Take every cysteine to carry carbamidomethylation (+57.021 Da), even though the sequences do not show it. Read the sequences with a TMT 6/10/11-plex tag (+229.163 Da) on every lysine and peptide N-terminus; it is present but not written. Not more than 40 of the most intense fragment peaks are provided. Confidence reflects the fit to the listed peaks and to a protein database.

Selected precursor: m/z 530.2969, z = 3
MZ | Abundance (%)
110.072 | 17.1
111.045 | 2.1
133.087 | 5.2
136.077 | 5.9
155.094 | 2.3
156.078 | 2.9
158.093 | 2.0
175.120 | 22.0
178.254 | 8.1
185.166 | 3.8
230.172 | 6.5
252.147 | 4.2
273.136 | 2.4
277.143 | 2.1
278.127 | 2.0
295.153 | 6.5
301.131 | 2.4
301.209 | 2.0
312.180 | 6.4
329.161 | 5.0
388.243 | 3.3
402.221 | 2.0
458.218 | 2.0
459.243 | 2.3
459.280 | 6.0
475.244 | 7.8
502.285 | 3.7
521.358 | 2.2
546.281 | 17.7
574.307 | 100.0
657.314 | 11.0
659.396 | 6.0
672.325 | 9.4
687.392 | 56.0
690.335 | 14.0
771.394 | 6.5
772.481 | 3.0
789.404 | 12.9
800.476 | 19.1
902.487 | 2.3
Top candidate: no reliable match
Measured neutral mass: 1587.869 Da

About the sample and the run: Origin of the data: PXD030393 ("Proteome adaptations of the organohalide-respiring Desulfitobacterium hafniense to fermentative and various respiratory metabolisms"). Species of origin: Desulfitobacterium hafniense DCB-2. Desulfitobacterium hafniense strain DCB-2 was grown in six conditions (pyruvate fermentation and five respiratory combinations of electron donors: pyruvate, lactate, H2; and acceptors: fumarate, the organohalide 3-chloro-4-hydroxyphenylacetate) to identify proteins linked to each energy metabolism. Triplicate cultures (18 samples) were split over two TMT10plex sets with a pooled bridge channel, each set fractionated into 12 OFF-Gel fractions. Conditions of this sample: strain: DCB-2; material: cells; extract: OFF-Gel peptide fraction; fraction: 10. Digestion: trypsin. Instrument: Orbitrap Fusion Lumos, HCD.